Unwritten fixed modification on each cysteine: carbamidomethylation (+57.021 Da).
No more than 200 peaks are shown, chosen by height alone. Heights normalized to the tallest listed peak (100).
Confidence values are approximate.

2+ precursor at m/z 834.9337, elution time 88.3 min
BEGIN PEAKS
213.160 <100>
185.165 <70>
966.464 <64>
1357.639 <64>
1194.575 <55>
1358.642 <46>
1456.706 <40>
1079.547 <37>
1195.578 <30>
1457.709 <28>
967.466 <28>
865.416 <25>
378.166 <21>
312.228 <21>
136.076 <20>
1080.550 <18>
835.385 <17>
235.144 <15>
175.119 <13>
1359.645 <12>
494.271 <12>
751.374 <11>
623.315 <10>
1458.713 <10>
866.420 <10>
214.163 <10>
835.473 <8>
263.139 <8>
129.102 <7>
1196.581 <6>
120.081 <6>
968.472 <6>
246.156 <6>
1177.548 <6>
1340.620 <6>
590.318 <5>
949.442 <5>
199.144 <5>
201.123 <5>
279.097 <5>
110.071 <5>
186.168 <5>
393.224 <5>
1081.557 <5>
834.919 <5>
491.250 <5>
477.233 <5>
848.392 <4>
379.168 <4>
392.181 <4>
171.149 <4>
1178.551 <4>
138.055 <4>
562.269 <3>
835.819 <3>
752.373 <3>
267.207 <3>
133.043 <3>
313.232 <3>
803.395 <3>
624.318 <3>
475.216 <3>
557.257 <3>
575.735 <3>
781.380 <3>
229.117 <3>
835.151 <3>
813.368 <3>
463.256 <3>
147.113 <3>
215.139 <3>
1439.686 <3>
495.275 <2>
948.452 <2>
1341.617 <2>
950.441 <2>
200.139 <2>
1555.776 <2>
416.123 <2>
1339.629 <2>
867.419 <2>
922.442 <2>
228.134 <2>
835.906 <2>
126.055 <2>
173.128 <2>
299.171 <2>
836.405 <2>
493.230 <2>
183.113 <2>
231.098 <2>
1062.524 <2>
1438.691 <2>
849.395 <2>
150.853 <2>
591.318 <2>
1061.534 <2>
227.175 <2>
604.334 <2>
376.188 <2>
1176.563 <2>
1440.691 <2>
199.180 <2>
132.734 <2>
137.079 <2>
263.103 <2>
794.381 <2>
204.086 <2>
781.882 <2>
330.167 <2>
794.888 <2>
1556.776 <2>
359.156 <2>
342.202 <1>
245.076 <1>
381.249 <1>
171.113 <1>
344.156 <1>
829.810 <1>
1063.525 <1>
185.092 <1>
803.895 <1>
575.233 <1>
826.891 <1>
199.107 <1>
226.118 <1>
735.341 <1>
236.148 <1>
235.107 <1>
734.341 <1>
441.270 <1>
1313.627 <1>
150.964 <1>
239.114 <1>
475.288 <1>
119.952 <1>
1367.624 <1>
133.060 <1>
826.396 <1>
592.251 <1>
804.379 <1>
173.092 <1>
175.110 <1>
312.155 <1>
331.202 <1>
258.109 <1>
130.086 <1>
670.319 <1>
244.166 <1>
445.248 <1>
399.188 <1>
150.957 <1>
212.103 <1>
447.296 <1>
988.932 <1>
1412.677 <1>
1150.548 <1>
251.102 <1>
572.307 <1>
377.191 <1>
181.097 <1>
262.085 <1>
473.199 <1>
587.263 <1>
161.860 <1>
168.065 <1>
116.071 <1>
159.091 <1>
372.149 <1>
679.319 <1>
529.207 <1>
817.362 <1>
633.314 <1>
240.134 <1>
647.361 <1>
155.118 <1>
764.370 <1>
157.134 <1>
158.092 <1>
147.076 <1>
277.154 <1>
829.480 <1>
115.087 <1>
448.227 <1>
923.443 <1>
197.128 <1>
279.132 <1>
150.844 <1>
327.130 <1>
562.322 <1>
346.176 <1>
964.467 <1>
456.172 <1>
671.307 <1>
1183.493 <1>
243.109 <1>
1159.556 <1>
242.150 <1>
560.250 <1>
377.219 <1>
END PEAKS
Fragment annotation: 175.119 = y1, 246.156 = y2, 393.224 = y3, 494.271 = y4, 623.315 = y5, 751.374 = y6, 865.416 = y7, 966.464 = y8, 1079.547 = y9, 1194.575 = y10, 1357.639 = y11, 679.319 = y11++, 1456.706 = y12, 1555.776 = y13, 213.160 = b2, 312.228 = b3, 475.288 = b4, 590.318 = b5, 158.092 = y1-NH3, 734.341 = y6-NH3, 848.392 = y7-NH3, 948.452 = y8-H2O, 949.442 = y8-NH3, 1061.534 = y9-H2O, 1062.524 = y9-NH3, 1176.563 = y10-H2O, 1177.548 = y10-NH3, 1339.629 = y11-H2O, 1340.620 = y11-NH3, 670.319 = y11-H2O++, 1438.691 = y12-H2O, 1439.686 = y12-NH3, 572.307 = b5-H2O, 185.165 = a2, 447.296 = a4, 562.322 = a5, 171.149 = int(VV-CO), 197.128 = int(IT-H2O), 199.144 = int(VV), 201.123 = int(DI-CO), 215.139 = int(IT), 229.117 = int(DI), 231.098 = int(ET), 235.144 = int(VY-CO), 243.109 = int(NQ), 251.102 = int(YD-CO), 258.109 = int(QE), 263.139 = int(VY), 279.097 = int(YD), 312.155 = int(DIT-H2O), 330.167 = int(DIT), 344.156 = int(TNQ), 359.156 = int(QET), 372.149 = int(NQE), 378.166 = int(VYD), 392.181 = int(YDI), 473.199 = int(TNQE), 477.233 = int(VVYD), 491.250 = int(VYDI), 493.230 = int(YDIT), 120.081 = imm F, 136.076 = imm Y, 137.079 = imm Y isotope, 186.168 = a2 isotope, 214.163 = b2 isotope, 236.148 = int(VY-CO) isotope, 313.232 = b3 isotope, 379.168 = int(VYD) isotope, 495.275 = y4 isotope, 591.318 = b5 isotope, 624.318 = y5 isotope, 752.373 = y6 isotope, 849.395 = y7-NH3 isotope, 866.420 = y7 isotope, 867.419 = y7 2nd isotope, 950.441 = y8-NH3 isotope, 967.466 = y8 isotope, 968.472 = y8 2nd isotope, 1063.525 = y9-NH3 isotope, 1080.550 = y9 isotope, 1081.557 = y9 2nd isotope, 1178.551 = y10-NH3 isotope, 1195.578 = y10 isotope, 1196.581 = y10 2nd isotope, 1341.617 = y11-NH3 isotope, 1358.642 = y11 isotope, 1359.645 = y11 2nd isotope, 1440.691 = y12-NH3 isotope, 1457.709 = y12 isotope, 1458.713 = y12 2nd isotope, 1556.776 = y13 isotope
Peptide matches:
- IVVYDITNQETFAR (secure)
Mass error: +0.6 ppm; From protein: RAB5B, member RAS onco family (RAB5B, F1MNI4); Residues: 97-110; Taxon: Bos taurus; Cleavage: one end was not made by the enzyme; Stretches of unproven order: none

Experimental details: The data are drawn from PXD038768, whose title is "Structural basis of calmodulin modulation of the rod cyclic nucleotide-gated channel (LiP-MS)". The sample originates from Bos taurus. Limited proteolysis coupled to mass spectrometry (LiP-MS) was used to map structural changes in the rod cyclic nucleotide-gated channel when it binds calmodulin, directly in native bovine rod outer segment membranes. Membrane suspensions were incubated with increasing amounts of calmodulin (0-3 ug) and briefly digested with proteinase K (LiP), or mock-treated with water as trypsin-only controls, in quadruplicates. Experimental condition: material: rod outer segment membranes. For digestion, trypsin was used. The peptide ions were fragmented by HCD; the mass spectrometer was Orbitrap Exploris 480.